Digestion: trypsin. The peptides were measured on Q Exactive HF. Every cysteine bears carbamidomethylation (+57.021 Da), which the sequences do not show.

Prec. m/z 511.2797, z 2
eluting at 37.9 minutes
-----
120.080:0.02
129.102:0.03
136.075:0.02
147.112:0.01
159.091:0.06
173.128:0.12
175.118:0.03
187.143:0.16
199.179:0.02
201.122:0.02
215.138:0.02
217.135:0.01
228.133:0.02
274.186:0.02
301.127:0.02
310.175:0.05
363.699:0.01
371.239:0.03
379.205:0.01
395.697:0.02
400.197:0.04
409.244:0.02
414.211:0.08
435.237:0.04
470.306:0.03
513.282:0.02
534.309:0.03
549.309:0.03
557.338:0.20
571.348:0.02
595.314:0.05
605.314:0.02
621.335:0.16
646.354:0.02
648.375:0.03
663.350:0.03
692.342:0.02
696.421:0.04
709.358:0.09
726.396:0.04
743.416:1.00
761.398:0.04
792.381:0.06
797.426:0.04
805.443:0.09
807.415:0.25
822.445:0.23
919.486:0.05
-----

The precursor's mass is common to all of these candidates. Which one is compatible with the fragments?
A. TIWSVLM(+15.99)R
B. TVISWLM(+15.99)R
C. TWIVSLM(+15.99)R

A
Matching b and y ions: 6 for A, 3 for B and 3 for C.

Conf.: 0.99
Identified fragments:
ion	m/z
W immonium	159.091
y1	175.118
a2	187.143
b2	215.138
y3-64	371.239
y6-17^2+	395.697
y3	435.237
y4-64	470.306
y4	534.309
y5-64	557.338
y5	621.335
y6-64	743.416
y6	807.415